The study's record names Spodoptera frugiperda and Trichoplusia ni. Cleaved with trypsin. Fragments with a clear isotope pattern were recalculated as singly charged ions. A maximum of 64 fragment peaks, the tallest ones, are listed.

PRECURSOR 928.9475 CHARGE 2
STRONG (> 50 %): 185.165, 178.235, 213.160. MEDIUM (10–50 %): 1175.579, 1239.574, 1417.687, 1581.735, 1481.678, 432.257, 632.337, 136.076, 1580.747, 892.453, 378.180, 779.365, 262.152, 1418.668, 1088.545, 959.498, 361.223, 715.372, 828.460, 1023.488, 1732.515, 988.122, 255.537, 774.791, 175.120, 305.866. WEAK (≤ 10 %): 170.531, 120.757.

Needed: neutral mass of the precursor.
By the relation M = (m/z − 1.00728) × 2, M is 1855.880 Da.

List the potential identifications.
VIYGGGASEMLM(ox)AEAVSR 0.99

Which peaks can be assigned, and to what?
{"y1": 175.120, "y2": 262.152, "y3": 361.223, "y4": 432.257, "y6": 632.337, "y7": 779.365, "y8": 892.453, "y9": 1023.488, "y11": 1239.574, "y15": 1481.678, "b2": 213.160, "y7-CH4SO": 715.372, "y8-CH4SO": 828.460, "y9-CH4SO": 959.498, "y10-CH4SO": 1088.545, "y11-CH4SO": 1175.579, "y15-CH4SO": 1417.687, "y16-CH4SO": 1580.747, "a2": 185.165, "imm. Y": 136.076}